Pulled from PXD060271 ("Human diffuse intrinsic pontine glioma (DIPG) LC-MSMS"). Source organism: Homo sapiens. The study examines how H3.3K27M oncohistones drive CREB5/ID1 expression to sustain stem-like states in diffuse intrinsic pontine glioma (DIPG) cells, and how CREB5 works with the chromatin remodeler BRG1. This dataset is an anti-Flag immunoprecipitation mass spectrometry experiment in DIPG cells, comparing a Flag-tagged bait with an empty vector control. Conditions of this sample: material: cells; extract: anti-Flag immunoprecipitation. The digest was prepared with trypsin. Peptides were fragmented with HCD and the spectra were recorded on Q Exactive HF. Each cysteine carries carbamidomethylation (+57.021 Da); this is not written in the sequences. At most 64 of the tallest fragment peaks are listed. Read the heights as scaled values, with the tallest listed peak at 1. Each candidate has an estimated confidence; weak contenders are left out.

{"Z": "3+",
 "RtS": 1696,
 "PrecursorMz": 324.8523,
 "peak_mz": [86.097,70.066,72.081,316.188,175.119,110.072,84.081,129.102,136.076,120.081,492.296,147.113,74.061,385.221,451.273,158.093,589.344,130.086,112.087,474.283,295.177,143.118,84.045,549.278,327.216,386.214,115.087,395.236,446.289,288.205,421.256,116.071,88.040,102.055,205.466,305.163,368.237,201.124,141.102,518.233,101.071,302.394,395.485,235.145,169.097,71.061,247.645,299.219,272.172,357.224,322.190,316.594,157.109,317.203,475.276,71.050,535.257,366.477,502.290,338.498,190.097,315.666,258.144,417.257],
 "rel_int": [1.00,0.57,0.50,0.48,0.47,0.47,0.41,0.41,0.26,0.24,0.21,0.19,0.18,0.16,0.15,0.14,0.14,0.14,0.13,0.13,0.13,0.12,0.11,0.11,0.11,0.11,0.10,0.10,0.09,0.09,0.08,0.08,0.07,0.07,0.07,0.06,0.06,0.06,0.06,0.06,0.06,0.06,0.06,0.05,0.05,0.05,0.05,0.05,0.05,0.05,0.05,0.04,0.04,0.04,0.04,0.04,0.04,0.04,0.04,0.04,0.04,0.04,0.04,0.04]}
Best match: RVEHYIR
Probability: 60%
Lower-ranked matches: something unlisted, 40%
Observed mass: 971.535 Da
Fragment matches: 175.119: y1, 288.205: y2, 451.273: y3, 385.221: b3, 157.109: y1-H2O, 158.093: y1-NH3, 120.081: b2-NH3²⁺, 357.224: a3, 72.081: imm(V), 84.045: imm(E-H2O), 86.097: imm(L/I), 102.055: imm(E), 110.072: imm(H), 112.087: imm(R-NH3), 136.076: imm(Y)